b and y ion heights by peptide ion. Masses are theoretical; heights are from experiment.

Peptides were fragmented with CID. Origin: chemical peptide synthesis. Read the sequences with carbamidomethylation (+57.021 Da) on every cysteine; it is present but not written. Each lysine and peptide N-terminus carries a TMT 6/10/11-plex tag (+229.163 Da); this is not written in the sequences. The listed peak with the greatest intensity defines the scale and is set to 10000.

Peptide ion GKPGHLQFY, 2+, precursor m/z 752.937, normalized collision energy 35
457.208   100 y(3)
468.295   2500 b(5)++
524.837   3201 b(6)++
588.866   10000 b(7)++
609.845   200 y(8)++
644.450   2500 b(2)
662.401   4900 b(8)++
707.351   200 y(5)
798.524   300 b(4)
861.425   1899 y(7)
935.583   700 b(5)
1048.667   700 b(6)

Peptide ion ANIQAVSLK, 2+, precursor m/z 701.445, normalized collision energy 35
301.207   2300 b(1)
376.276   8101 y(1)
415.250   5298 b(2)
437.782   100 y(6)++
489.360   2800 y(2)
528.334   4900 b(3)
551.345   100 y(8)++
576.392   8999 y(3)
656.393   10000 b(4)
675.460   6299 y(4)
727.430   5400 b(5)
746.497   6299 y(5)
826.498   6001 b(6)
874.556   6602 y(6)
913.530   2800 b(7)
987.640   2900 y(7)
1026.615   3401 b(8)
1101.683   3799 y(8)

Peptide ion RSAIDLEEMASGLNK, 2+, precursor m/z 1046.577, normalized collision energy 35
376.276   2600 y(1)
386.271   100 b(1)
473.303   1200 b(2)
475.271   200 y(7)++
490.319   500 y(2)
507.793   200 b(7)++
539.792   300 y(8)++
544.340   200 b(3)
572.314   300 b(8)++
603.403   400 y(3)
604.313   500 y(9)++
637.834   200 b(9)++
657.424   400 b(4)
660.424   500 y(4)
673.353   500 b(10)++
716.869   400 b(11)++
718.369   500 y(11)++
745.380   400 b(12)++
747.456   800 y(5)
772.451   700 b(5)
774.911   800 y(12)++
801.922   1000 b(13)++
810.429   800 y(13)++
818.493   1500 y(6)
853.945   900 y(14)++
858.943   2600 b(14)++
885.536   700 b(6)
949.534   1801 y(7)
1014.578   10000 b(7)
1078.576   500 y(8)
1143.621   600 b(8)
1207.619   400 y(9)
1274.661   300 b(9)
1320.703   300 y(10)
1345.698   600 b(10)
1432.730   300 b(11)
1489.752   300 b(12)
1548.814   200 y(12)
1602.836   300 b(13)
1619.851   300 y(13)
1716.879   400 b(14)